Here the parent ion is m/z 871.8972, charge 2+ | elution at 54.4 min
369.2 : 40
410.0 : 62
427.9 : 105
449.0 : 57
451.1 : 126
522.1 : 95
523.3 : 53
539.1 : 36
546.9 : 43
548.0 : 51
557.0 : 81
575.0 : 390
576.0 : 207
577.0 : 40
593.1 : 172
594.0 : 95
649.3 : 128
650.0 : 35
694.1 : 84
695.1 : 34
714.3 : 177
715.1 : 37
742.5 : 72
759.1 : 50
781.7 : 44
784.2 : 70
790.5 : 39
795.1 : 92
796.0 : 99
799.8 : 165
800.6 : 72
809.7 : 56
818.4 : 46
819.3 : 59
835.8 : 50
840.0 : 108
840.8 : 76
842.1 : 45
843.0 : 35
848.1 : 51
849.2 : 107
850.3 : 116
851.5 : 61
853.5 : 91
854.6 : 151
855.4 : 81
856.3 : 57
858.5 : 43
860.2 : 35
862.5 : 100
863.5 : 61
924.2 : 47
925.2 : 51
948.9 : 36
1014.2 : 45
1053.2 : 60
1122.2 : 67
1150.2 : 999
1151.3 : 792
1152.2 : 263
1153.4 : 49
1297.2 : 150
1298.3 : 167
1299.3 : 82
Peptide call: GSN[Deamidated]GEFPEETTAAYLR
How sure: highly likely
Calculated monoisotopic mass: 1741.7795 Da
Matched intensity: 36%
Neutral mass: 1741.780 Da
Order not shown by the fragments: G1-S2, N3-E5, F6-P7, E9-T10, Y14-R16
Matched peaks: 451.1 [y3] | 522.1 [y4] | 593.1 [y5] | 694.1 [y6] | 924.2 [y8] | 1053.2 [y9] | 649.3 [y11 2+] | 799.8 [y14 2+] | 427.9 [b5-H2O] | 575.0 [b6-H2O] | 1122.2 [a11] | 1150.2 [b11 or y10] | 862.5 [parent-H2O 2+] | 695.1 [y6 M+1]

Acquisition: Protease used: trypsin. Precursors were fragmented using CID. Fragment tolerance: 0.5 m/z.